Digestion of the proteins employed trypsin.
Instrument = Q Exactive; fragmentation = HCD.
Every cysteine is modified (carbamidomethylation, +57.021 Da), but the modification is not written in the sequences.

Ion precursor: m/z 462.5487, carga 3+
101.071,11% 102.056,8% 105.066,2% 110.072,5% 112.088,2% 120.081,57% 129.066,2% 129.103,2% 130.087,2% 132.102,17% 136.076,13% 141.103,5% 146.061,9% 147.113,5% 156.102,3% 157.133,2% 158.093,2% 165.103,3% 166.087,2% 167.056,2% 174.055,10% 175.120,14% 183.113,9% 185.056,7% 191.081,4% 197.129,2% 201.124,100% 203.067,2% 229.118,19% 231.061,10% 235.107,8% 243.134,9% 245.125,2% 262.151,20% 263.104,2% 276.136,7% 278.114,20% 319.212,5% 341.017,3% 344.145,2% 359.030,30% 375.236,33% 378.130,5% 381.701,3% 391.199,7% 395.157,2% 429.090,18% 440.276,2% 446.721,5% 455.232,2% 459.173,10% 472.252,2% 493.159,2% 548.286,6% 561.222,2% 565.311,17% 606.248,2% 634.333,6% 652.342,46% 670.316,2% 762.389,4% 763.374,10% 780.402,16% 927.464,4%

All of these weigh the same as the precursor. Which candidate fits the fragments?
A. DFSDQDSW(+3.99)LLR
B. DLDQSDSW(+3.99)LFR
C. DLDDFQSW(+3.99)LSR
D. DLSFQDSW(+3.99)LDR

Answer C: DLDDFQSW(+3.99)LSR.

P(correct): 0.90
Ion assignments:
101.071,Q immonium
112.088,R-NH3 immonium
120.081,F immonium
158.093,y1-NH3
175.120,y1
201.124,a2
203.067,internal-DD-CO
229.118,b2
231.061,internal-DD
235.107,internal-DF-CO
245.125,y2-NH3
262.151,y2
263.104,internal-DF
276.136,internal-FQ
278.114,internal-SW(+3.99)
344.145,b3
375.236,y3
378.130,internal-DDF
381.701,y6-H2O(2+)
391.199,internal-SW(+3.99)L
455.232,y7-H2O(2+)
459.173,b4
548.286,y4-NH3
565.311,y4
606.248,b5
634.333,y5-H2O
652.342,y5
762.389,y6-H2O
763.374,y6-NH3
780.402,y6
927.464,y7